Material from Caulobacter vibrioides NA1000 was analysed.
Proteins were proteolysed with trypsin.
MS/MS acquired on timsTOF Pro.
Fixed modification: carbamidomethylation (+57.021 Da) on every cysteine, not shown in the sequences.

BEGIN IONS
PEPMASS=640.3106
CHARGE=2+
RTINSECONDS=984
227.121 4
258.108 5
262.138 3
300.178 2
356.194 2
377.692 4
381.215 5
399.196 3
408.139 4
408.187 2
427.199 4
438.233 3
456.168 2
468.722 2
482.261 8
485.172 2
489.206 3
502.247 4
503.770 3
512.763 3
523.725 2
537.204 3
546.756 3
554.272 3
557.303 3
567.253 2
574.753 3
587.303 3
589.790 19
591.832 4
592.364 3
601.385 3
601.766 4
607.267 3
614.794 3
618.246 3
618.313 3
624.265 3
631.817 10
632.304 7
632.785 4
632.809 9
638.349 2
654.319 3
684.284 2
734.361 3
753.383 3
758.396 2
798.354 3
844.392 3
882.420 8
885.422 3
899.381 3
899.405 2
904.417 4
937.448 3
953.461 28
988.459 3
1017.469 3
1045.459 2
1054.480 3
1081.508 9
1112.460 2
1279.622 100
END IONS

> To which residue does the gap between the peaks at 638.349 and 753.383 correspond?
Difference 115.034, in line with aspartate (D) (residue mass 115.027).

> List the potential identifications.
TPQAEDGVTYAK
Reliability: confident
Close rivals: none found

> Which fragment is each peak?
381.215 y3; 482.261 y4; 638.349 y6; 753.383 y7; 882.420 y8; 953.461 y9; 1081.508 y10; 589.790 y11^2+; 798.354 b8; 899.405 b9; 468.722 y9-NH3^2+; 624.265 b6-H2O; 1045.459 b10-NH3; 1279.622 prec

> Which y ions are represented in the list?
y3, y4, y6, y7, y8, y9, y10 and y11.

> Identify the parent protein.
Methionyl-tRNA formyltransferase (fmt, B8GYF1), residues 191 to 202.

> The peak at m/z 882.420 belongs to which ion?
m/z 882.420 corresponds to y8, i.e. the last 8 residues (EDGVTYAK), charge 1+.

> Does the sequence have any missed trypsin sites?
None present.